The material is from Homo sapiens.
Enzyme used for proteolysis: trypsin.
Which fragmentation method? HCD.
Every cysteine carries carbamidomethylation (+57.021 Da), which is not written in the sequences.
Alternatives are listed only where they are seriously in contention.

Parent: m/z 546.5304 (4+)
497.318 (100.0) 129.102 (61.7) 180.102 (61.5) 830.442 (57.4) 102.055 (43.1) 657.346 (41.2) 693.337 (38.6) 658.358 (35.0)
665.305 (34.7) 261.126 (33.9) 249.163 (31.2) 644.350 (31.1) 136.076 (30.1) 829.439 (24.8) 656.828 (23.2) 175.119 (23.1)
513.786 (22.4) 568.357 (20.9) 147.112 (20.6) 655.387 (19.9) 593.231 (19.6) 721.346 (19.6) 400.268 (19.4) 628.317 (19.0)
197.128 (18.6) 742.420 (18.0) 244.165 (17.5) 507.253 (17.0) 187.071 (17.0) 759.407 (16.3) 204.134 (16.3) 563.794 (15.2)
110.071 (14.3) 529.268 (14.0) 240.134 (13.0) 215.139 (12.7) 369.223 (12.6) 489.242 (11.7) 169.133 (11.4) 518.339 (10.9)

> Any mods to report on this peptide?
No reportable modification.

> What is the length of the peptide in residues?
19 residues long.

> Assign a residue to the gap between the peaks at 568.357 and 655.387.
The match is serine (S): gap 87.030, residue mass 87.032.

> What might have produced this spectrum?
1. KRDQEQVELEGESSAPPRK (0.99)

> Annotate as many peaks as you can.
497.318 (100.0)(y4) 129.102 (61.7)(y1-H2O) 180.102 (61.5)(?) 830.442 (57.4)(?) 102.055 (43.1)(immonium E) 657.346 (41.2)(?) 693.337 (38.6)(?) 658.358 (35.0)(?)
665.305 (34.7)(?) 261.126 (33.9)(?) 249.163 (31.2)(y4^2+) 644.350 (31.1)(?) 136.076 (30.1)(?) 829.439 (24.8)(?) 656.828 (23.2)(b11^2+) 175.119 (23.1)(?)
513.786 (22.4)(?) 568.357 (20.9)(y5) 147.112 (20.6)(y1) 655.387 (19.9)(y6) 593.231 (19.6)(?) 721.346 (19.6)(b12^2+) 400.268 (19.4)(y3) 628.317 (19.0)(b10^2+)
197.128 (18.6)(?) 742.420 (18.0)(y7) 244.165 (17.5)(?) 507.253 (17.0)(b8^2+) 187.071 (17.0)(?) 759.407 (16.3)(?) 204.134 (16.3)(?) 563.794 (15.2)(b9^2+)
110.071 (14.3)(?) 529.268 (14.0)(y10^2+) 240.134 (13.0)(?) 215.139 (12.7)(?) 369.223 (12.6)(?) 489.242 (11.7)(?) 169.133 (11.4)(?) 518.339 (10.9)(?)

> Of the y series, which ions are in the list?
y1, y3, y4, y5, y6, y7 and y10.

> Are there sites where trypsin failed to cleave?
Missed sites: 3, after K1, R2 and R18.

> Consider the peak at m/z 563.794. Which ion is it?
The peak at m/z 563.794 is b9^2+: the first 9 residues (KRDQEQVEL), charge 2+.